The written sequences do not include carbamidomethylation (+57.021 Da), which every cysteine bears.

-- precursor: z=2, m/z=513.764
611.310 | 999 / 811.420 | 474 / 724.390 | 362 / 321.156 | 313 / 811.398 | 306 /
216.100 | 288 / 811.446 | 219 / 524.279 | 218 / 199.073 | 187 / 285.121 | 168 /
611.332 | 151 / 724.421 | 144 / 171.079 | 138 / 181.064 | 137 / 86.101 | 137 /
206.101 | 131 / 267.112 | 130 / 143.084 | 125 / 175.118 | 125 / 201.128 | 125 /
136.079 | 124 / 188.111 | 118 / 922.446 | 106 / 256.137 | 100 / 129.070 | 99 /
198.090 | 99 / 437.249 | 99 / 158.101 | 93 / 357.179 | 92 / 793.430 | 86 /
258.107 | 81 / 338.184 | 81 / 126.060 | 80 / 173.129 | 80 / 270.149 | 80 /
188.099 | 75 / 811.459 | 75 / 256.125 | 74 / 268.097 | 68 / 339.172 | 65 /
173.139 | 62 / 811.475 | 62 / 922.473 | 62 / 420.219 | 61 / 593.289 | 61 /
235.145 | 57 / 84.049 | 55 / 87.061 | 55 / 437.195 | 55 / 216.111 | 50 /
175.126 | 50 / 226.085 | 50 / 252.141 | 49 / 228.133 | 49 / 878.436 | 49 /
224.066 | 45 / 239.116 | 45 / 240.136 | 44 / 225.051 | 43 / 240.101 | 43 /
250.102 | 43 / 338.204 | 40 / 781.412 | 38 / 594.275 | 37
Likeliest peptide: NTSISSVYR
Conf.: 99%
Chemical formula: C43H71N13O16
Monoisotopic mass: 1025.5142 Da
Protein match: Ferric uptake regulation protein (fur, O25671)
Observed mass: 1025.513 Da
Annotated peaks:
611.310,y5+
811.420,y7+
724.390,y6+
321.156,y2-NH3+
216.100,b2+
524.279,y4+
199.073,b2-NH3+
285.121,b3-H2O+
175.118,y1+
198.090,b2-H2O+
437.249,y3+
793.430,y7-H2O+
338.184,y2+
188.099,a2+
420.219,y3-NH3+
593.289,y5-H2O+
594.275,y5-NH3+

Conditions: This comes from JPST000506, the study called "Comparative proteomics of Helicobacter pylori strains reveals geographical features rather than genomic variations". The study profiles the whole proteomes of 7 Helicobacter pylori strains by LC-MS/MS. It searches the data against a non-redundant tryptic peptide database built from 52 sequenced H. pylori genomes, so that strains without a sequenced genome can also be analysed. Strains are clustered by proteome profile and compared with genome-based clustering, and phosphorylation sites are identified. Experimental condition: organism: Helicobacter pylori. Digestion: trypsin.